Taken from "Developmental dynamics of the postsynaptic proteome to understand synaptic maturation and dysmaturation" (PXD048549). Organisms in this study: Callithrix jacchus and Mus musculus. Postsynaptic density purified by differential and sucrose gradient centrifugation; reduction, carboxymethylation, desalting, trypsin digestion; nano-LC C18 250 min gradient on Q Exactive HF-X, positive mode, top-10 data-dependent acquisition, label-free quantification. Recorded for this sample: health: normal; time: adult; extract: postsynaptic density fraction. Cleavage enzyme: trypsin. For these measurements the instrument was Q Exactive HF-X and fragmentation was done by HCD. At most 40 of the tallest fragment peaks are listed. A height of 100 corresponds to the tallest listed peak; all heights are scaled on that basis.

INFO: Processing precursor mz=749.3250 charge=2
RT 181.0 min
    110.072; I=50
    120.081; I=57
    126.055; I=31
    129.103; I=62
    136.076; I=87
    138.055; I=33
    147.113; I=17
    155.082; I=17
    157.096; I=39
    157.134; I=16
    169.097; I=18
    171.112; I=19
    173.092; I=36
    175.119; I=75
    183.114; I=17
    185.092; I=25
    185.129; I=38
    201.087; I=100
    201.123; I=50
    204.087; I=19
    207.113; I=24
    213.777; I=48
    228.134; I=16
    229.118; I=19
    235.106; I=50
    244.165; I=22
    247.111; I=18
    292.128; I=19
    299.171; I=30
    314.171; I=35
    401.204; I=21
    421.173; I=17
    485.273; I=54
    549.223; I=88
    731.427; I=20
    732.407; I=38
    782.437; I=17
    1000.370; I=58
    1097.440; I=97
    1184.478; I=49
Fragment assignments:
- 136.076: Imm-Y
- 157.096: int. SP-CO
- 173.092: a2
- 175.119: y1
- 183.114: int. IS-H2O
- 185.092: int. SP
- 201.087: b2
- 201.123: int. IS
- 314.171: b3
- 401.204: b4
- 549.223: y9²⁺
- 1097.440: y9
- 1184.478: y10
First choice: AEISPPSGMEYC[+58.0055]R - highly likely
Precursor mass error: +5.3 ppm
Backbone bonds with an ion: 4 of 12
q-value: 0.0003
Taxon: Callithrix jacchus
Order not shown by the fragments: A1-E2, P5-C12